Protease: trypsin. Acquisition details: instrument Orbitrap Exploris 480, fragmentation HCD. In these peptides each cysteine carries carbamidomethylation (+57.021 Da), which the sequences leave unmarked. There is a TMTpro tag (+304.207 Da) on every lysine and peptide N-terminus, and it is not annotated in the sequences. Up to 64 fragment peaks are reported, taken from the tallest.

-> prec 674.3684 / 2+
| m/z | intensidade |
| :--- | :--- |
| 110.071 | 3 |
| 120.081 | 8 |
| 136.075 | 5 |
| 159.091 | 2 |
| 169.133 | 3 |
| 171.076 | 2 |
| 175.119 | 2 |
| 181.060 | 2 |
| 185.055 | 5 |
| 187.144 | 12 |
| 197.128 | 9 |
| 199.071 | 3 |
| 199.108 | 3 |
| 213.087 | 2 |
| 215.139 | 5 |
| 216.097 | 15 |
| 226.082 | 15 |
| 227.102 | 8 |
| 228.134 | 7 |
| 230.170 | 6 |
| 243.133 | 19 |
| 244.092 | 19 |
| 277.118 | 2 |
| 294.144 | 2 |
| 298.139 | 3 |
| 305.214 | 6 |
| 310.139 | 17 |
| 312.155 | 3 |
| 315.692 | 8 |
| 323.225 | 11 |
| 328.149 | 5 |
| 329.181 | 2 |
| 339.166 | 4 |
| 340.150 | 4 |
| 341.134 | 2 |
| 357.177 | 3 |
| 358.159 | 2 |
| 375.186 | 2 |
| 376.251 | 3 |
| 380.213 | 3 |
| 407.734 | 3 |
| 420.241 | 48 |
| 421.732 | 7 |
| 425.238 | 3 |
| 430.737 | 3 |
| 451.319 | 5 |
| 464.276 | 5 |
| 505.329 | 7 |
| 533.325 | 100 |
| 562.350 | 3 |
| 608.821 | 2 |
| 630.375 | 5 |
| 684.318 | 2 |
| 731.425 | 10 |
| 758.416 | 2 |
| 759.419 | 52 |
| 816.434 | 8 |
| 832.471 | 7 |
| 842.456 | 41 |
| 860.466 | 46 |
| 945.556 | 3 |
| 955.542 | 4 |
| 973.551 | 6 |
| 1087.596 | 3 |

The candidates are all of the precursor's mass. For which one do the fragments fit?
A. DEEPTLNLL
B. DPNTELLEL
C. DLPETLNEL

Which one? C, DLPETLNEL.

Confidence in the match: very high
Assigned peaks:
m/z 375.186: y3
m/z 420.241: b1
m/z 533.325: b2
m/z 630.375: b3
m/z 759.419: b4
m/z 860.466: b5
m/z 973.551: b6
m/z 1087.596: b7
m/z 243.133: y2-H2O
m/z 357.177: y3-H2O
m/z 358.159: y3-NH3
m/z 842.456: b5-H2O
m/z 955.542: b6-H2O
m/z 505.329: a2
m/z 731.425: a4
m/z 832.471: a5
m/z 945.556: a6
m/z 187.144: internal TL-CO
m/z 197.128: internal TL-H2O
m/z 199.108: internal PE-CO
m/z 215.139: internal TL
m/z 216.097: internal NE-CO
m/z 226.082: internal NE-H2O
m/z 227.102: internal PE
m/z 228.134: internal LN
m/z 244.092: internal NE
m/z 310.139: internal PET-H2O
m/z 328.149: internal PET
m/z 329.181: internal TLN
m/z 684.318: internal PETLNE
m/z 305.214: intact tag